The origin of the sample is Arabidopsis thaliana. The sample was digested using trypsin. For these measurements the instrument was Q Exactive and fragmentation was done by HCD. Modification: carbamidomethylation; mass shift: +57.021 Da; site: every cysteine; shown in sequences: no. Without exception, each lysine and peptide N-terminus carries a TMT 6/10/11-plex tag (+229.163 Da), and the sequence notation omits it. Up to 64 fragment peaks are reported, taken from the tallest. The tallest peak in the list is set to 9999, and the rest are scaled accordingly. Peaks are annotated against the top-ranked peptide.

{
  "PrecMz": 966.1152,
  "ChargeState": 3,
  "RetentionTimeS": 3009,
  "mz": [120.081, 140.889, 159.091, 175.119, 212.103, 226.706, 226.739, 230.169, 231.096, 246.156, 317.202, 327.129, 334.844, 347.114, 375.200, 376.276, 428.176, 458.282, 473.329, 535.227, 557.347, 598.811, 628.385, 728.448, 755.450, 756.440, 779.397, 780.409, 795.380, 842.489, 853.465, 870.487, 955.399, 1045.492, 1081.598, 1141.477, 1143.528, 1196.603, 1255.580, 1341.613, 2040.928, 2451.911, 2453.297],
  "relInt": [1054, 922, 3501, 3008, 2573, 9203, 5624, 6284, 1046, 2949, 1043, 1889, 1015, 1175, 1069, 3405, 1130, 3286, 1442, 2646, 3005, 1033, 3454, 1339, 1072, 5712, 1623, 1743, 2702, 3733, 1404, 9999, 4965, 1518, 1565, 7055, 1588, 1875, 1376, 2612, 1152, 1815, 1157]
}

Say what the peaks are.
ion	m/z
y1 +R	175.119
y2 +A	246.156
y3 +E	375.200
y4 +C	535.227
y6 +FI	795.380
y7 +C	955.399
y8 +W	1141.477
y10 +SI	1341.613
b2 +ID	458.282
b3 +V	557.347
b4 +A	628.385
b5 +Q	756.440
b6 +N	870.487
b8 +PN	1081.598
b9 +D	1196.603
b6-17	853.465
a5	728.448
a6	842.489
internal NP	212.103
internal TE	231.096
internal PND	327.129
internal WC	347.114
internal PNDT	428.176
Imm-F	120.081
Imm-W	159.091
tag ion	230.169

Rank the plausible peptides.
IDVAQNPNDTEESIWCFICEAR
Chance of being right: 99%

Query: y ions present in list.
y1, y2, y3, y4, y6, y7, y8 and y10.

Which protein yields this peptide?
At3g05625 (At3g05625, Q8GUK5), residues 128 to 149; the same sequence is also encoded elsewhere (other genes: 1).